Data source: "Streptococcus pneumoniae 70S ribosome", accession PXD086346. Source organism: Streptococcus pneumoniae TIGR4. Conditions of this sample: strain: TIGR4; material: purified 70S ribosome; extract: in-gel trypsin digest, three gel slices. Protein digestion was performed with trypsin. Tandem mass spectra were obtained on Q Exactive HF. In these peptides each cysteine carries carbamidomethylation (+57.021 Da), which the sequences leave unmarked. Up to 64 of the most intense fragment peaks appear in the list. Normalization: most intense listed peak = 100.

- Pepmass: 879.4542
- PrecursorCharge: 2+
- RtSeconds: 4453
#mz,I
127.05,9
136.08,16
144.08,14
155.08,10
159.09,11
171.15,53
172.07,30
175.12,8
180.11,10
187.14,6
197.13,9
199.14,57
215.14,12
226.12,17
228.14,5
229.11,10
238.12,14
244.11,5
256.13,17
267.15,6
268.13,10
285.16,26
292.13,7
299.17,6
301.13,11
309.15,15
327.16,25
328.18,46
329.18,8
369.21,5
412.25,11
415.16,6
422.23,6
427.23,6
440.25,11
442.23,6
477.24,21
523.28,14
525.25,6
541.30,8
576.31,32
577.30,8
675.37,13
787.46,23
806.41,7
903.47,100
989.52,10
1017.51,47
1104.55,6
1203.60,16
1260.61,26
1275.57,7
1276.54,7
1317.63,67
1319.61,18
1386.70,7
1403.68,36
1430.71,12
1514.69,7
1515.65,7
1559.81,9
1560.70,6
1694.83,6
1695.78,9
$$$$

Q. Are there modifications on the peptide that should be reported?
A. No modification to report.

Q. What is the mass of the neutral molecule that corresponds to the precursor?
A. The m/z less the proton mass (1.00728), all multiplied by 2, is 1756.894 Da.

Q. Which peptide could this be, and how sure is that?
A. VVEIGGWNPMVVSSQR, probability 99%

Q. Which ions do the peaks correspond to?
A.
175.12 y1
477.24 y4
576.31 y5
675.37 y6
806.41 y7
903.47 y8
1017.51 y9
1203.60 y10
1260.61 y11
1317.63 y12
1430.71 y13
199.14 b2
328.18 b3
171.15 a2
228.14 int. IGG
244.11 int. GW
301.13 int. WN
159.09 W immonium

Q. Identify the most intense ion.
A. What appears at m/z 903.47 is y8, namely the last 8 residues (PMVVSSQR), charge 1+.

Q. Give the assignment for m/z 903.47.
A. For m/z 903.47, the assignment is y8: the last 8 residues (PMVVSSQR), charge 1+.

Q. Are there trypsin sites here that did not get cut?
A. Zero missed sites.